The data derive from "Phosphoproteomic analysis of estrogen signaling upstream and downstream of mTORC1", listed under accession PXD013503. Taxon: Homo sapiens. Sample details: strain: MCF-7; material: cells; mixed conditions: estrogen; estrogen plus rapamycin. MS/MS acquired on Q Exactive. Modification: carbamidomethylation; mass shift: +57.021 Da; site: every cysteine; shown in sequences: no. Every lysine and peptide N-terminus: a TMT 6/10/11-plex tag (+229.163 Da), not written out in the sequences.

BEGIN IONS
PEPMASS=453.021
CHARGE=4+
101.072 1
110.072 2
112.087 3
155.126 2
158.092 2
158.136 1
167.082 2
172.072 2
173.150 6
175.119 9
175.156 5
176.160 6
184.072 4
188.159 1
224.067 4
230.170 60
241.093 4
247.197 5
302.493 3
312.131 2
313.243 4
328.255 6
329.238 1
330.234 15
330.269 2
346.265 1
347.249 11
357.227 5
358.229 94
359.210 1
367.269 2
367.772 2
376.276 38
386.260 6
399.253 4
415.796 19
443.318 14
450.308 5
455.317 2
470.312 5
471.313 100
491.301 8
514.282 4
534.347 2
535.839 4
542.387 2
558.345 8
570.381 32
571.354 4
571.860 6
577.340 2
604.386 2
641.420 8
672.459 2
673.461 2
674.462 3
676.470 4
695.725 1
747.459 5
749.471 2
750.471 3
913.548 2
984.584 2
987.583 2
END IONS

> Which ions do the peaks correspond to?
{"376.276": "y(1)", "367.269": "y(2)++", "415.796": "y(3)++", "358.229": "b(1)", "471.313": "b(2)", "570.381": "b(3)", "641.420": "b(4)", "450.308": "y(4)-H3PO4++", "535.839": "y(6)-H3PO4++", "571.354": "y(7)-H3PO4++", "330.234": "a(1)", "443.318": "a(2)", "542.387": "a(3)", "172.072": "int. GN", "455.317": "int. PK", "101.072": "imm. Q", "230.170": "intact tag"}

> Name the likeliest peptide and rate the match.
  QLVAGNS(ph)PKK: 0.99